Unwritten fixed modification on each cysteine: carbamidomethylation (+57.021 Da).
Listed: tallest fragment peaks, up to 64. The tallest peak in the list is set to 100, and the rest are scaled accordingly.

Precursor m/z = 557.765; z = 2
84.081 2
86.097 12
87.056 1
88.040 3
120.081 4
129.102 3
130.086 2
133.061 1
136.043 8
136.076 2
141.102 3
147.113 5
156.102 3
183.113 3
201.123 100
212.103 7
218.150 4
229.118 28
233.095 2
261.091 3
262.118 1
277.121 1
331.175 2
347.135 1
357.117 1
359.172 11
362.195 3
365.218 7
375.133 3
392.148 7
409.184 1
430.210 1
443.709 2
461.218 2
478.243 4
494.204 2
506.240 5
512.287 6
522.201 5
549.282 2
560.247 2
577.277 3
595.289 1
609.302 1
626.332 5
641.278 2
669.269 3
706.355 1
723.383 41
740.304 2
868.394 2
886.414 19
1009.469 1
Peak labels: 147.113 y1 +K, 218.150 y2 +A, 365.218 y3 +F, 512.287 y4 +F, 626.332 y5 +N, 723.383 y6 +P, 362.195 y6(2+), 886.414 y7 +M[Dioxidation], 443.709 y7(2+), 229.118 b2 +DI, 392.148 b3 +M[Dioxidation], 129.102 y1-H2O, 130.086 y1-NH3, 609.302 y5-NH3, 706.355 y6-NH3, 88.040 a1, 201.123 a2, 212.103 internal-PN, 233.095 internal-M[Dioxidation]P-CO, 261.091 internal-M[Dioxidation]P, 262.118 internal-NF, 277.121 internal-IM[Dioxidation], 359.172 internal-PNF, 375.133 internal-M[Dioxidation]PN, 409.184 internal-NFF, 506.240 internal-PNFF, 522.201 internal-M[Dioxidation]PNF, 577.277 internal-PNFFA, 84.081 Imm-K-NH3, 86.097 Imm-L/I, 87.056 Imm-N, 120.081 Imm-F
Ranked matches:
#1 DIM[Dioxidation]PNFFAK: fairly confident, 90%
Molecular formula: C51H75N11O15S
Bond coverage: 7 of 8
From protein: Uncharacterized protein (SMACR_08935, A0A8S8ZPW9)
Protein's organism: Sordaria macrospora
Observed mass: 1113.515 Da

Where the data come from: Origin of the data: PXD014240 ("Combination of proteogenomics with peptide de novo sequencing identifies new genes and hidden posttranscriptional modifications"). Sampled organism(s): Sordaria macrospora. The sample: strain: R19027 (wild type); genotype: wild type; genome: PRJNA391581; material: mycelium; time: 7 days; medium: BMM liquid medium; method: trypsin digestion, pH 8. The digesting enzyme was trypsin.